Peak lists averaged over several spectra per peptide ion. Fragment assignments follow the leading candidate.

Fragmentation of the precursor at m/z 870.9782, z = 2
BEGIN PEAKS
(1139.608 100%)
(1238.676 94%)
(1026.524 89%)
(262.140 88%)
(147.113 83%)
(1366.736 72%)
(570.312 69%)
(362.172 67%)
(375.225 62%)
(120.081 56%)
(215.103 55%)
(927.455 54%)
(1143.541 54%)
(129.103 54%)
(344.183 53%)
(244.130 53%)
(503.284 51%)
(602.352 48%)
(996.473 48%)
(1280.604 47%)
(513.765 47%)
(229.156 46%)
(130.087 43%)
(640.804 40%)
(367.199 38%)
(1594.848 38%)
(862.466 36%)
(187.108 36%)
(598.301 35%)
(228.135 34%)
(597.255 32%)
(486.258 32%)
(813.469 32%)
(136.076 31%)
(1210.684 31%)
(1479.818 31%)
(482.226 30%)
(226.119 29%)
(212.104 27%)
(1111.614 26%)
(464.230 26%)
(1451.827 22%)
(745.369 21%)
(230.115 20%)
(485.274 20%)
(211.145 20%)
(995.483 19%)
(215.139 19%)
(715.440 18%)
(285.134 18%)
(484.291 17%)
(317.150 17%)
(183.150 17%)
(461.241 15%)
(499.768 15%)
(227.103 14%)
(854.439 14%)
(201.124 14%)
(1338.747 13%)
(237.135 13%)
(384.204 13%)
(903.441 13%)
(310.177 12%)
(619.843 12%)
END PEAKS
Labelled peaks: 129.103: y1-H2O | 130.087: y1-NH3 | 147.113: y1 | 187.108: a2 | 215.103: b2 | 228.135: internal VQ | 244.130: y2-H2O | 262.140: y2 | 310.177: b3-H2O | 375.225: y3 | 464.230: b8++ | 484.291: b4 | 485.274: y4-H2O | 486.258: y4-NH3 | 503.284: y4 | 513.765: b9++ | 570.312: b10++ | 602.352: y5 | 619.843: b11++ | 715.440: y6 | 813.469: y14++ | 862.466: prec-NH3++ | 927.455: b8 | 1026.524: b9 | 1111.614: a10 | 1139.608: b10 | 1210.684: a11 | 1238.676: b11 | 1338.747: a12 | 1366.736: b12 | 1451.827: a13 | 1479.818: b13 | 1594.848: b14
Candidates:
1. DVLREGQEVIVQIDK [0.99]
Chemical formula: C75H129N21O26; Calculated monoisotopic mass: 1739.9418 Da; Explained intensity: 63%; Backbone bonds with an ion: 10 of 14; Residues the ladder does not order: L3-R4, E5-E8

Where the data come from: The sample derives from Escherichia coli. Fragmentation type: HCD.